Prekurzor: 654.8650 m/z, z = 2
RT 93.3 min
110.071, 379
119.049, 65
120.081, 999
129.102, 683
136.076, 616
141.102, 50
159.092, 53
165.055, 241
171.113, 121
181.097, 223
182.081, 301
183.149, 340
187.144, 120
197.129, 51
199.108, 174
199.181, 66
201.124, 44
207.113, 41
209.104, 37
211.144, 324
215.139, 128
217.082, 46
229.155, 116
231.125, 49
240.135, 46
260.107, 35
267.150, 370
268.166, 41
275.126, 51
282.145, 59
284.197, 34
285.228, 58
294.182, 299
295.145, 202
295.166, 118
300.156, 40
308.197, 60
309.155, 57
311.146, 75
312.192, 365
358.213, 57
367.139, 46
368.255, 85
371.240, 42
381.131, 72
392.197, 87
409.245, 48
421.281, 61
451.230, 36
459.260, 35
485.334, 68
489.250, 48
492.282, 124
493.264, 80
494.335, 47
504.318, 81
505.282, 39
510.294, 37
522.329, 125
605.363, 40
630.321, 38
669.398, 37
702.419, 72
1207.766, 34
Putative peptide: FFPLPLTPTLY (0.99)
Mods: none | Molecular formula: C68H97N11O15 | Calculated monoisotopic mass: 1307.7166 Da | Explained intensity: 46% | Backbone bonds with an ion: 6 of 10 | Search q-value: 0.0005 | Neutral mass: 1307.715 Da | Order not shown by the fragments: P5-T7, P8-T9
Fragment matches: 120.081 immonium F; 136.076 immonium Y; 182.081 y1; 267.150 a2; 282.145 internal TPT-H2O; 294.182 internal PLT-H2O; 295.145 b2; 295.166 y2; 300.156 internal TPT; 308.197 internal PLP; 312.192 internal PLT; 358.213 internal FPL; 392.197 b3; 409.245 internal PLTP; 421.281 internal PLPL; 493.264 y4; 505.282 b4; 510.294 internal PLTPT; 522.329 internal PLPLT

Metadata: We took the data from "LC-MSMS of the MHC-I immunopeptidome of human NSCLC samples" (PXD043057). The sample originates from Homo sapiens. Sample details: material: lung tumor tissue; clinical group: non-small cell lung carcinoma; extract: MHC class I immunoprecipitation (W6/32), eluted peptides. The spectra come from peptides that were not subjected to protease digestion. Which instrument? orbitrap.